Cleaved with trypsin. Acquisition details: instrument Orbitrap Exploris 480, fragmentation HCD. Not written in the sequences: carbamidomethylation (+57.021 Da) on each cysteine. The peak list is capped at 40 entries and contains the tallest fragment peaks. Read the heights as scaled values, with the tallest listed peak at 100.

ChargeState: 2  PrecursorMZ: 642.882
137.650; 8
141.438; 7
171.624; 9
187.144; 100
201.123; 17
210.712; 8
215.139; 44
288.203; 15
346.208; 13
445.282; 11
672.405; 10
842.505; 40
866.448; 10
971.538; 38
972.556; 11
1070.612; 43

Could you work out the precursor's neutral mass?
Evaluating 2 × (m/z − 1.00728) gives 1283.749 Da.

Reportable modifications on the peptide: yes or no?
No, none to report.

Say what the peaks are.
346.208: y3
445.282: y4
672.405: y6
842.505: y8
971.538: y9
1070.612: y10
215.139: b2
201.123: y2-NH3
187.144: a2

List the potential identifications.
TIVEGLNLVQAK
Confidence: 0.99

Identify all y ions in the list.
y3, y4, y6, y8, y9 and y10.

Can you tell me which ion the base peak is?
Assignment for m/z 187.144: a2, i.e. the first 2 residues (TI), charge 1+, minus CO.

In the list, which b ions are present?
b2.

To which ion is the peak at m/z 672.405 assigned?
Peak at m/z 672.405, assigned y6: the last 6 residues (NLVQAK), charge 1+.